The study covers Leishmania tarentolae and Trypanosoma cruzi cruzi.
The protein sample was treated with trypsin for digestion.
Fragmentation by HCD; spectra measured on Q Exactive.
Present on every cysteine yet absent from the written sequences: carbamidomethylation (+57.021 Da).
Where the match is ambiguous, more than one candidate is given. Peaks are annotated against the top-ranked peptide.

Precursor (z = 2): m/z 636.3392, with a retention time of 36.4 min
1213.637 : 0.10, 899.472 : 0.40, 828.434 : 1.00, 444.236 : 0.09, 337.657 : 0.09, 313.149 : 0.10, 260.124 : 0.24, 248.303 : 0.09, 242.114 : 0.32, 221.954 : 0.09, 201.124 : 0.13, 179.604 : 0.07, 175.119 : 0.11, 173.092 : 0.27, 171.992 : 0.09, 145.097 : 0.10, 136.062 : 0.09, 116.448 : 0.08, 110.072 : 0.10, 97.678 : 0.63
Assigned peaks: y_1 (175.119); y_7 (828.434); y_8 (899.472); b_2 (173.092); b_3 (260.124); b_3-H2O (242.114); a_2 (145.097); int SI (201.124)
Candidate: TASIAPTAQQQR [0.90]
Modified residues: none
Formula: C52H90N18O19
Monoisotopic mass: 1270.6630 Da
Cleavages seen: 5 of 11
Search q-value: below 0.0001
Protein match: Uncharacterized protein (LtaPh_0200400, A0A640K8F8)
Species: Leishmania tarentolae
Observed mass: 1270.664 Da
Stretches of unproven order: T1-A2, P6-Q11